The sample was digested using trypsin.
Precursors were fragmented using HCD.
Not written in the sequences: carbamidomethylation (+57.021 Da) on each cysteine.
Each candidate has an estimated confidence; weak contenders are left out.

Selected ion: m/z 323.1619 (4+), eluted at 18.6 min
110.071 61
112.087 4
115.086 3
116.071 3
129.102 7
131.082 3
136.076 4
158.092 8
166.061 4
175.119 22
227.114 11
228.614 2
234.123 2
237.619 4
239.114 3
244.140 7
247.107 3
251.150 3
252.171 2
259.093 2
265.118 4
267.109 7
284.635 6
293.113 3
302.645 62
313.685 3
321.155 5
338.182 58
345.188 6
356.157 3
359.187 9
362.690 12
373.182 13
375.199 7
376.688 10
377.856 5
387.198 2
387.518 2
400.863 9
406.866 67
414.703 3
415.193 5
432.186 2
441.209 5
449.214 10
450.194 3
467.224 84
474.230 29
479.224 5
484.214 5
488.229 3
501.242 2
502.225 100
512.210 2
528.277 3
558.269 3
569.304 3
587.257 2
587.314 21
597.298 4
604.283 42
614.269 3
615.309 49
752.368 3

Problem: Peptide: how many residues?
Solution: Number of residues: 10.

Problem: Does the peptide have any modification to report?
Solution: No, there is none to report.

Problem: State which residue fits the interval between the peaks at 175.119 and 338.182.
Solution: Here the gap is 163.063, a match for tyrosine (Y) with its residue mass of 163.063.

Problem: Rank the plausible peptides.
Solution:
#1 ASREEIHEYR 0.99

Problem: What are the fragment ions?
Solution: 502.225 -> internal SREE, 467.224 -> y3+, 406.866 -> y9+++, 302.645 -> y4++, 110.071 -> imm H, 338.182 -> y2+, 604.283 -> y4+, 175.119 -> y1+, 373.182 -> internal SRE, 449.214 -> y3-H2O+, 359.187 -> y5++, 158.092 -> b3++, 267.109 -> internal HE, 244.140 -> internal SR, 415.193 -> y6-NH3++, 321.155 -> y2-NH3+, 479.224 -> y7-H2O++, 377.856 -> y8+++, 136.076 -> imm Y, 112.087 -> imm R-NH3, 265.118 -> internal EY-CO, 488.229 -> y7++, 251.150 -> internal IH, 239.114 -> internal HE-CO, 450.194 -> y3-NH3+, 293.113 -> internal EY, 528.277 -> internal REEI, 414.703 -> y6-H2O++, 131.082 -> a2+, 259.093 -> internal EE, 587.257 -> y4-NH3+

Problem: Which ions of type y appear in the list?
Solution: y1, y2, y3, y4, y5, y7, y8 and y9.

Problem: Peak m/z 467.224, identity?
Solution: That's y3+ at m/z 467.224, in other words the last 3 residues (EYR), charge 1+.

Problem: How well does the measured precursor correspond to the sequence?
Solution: The expected m/z is 323.1613, making the error +1.9 ppm.